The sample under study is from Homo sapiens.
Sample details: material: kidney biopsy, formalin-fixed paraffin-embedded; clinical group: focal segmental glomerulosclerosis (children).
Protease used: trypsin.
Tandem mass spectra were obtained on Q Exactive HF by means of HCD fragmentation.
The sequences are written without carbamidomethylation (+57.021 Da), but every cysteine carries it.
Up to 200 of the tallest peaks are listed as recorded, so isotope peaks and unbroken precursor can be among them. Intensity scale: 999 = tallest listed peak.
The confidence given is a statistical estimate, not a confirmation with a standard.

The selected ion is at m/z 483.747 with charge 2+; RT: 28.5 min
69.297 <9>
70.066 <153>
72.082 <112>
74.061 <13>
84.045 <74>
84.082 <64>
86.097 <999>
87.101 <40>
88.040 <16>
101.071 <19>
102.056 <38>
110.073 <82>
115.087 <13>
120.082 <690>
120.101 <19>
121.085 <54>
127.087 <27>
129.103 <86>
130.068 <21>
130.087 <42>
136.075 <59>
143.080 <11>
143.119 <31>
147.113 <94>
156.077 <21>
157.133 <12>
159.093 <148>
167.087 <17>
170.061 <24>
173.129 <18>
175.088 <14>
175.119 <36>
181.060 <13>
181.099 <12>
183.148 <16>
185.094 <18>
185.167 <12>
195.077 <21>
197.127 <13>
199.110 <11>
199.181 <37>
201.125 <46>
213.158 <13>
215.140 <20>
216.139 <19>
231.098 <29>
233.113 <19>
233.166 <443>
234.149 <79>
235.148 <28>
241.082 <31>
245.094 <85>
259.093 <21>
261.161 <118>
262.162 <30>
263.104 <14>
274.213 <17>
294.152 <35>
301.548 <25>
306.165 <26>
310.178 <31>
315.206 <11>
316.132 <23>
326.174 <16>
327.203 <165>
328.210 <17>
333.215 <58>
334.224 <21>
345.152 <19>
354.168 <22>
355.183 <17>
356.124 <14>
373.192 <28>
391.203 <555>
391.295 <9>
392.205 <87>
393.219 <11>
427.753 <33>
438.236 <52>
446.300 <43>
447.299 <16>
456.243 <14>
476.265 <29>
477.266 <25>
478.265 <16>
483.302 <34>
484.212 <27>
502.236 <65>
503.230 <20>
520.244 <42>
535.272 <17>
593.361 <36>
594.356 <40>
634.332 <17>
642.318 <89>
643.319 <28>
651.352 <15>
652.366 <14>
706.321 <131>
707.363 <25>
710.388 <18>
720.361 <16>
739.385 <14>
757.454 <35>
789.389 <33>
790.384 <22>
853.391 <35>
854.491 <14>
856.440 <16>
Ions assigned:
147.113 y1
294.152 y2
391.203 y3
520.244 y4
706.321 y5
853.391 y6
261.161 b2
129.103 y1-H2O
130.087 y1-NH3
327.203 y3-CH4SO
373.192 y3-H2O
502.236 y4-H2O
345.152 y5-NH3++
233.166 a2
316.132 int. WE
70.066 immonium P
84.045 immonium E-H2O
84.082 immonium K-NH3
86.097 immonium L/I
102.056 immonium E
120.082 immonium F
159.093 immonium W
87.101 immonium L/I 13C
121.085 immonium F 13C
262.162 b2 13C
392.205 y3 13C
Rank 1: LFWEPM[Oxidation]K
ID confidence: 0.99
Mods: oxidation on M6 | Calculated mass: 965.4681 Da | Explained intensity: 66% | Precursor neutral mass: 965.479 Da | Residues the ladder does not order: none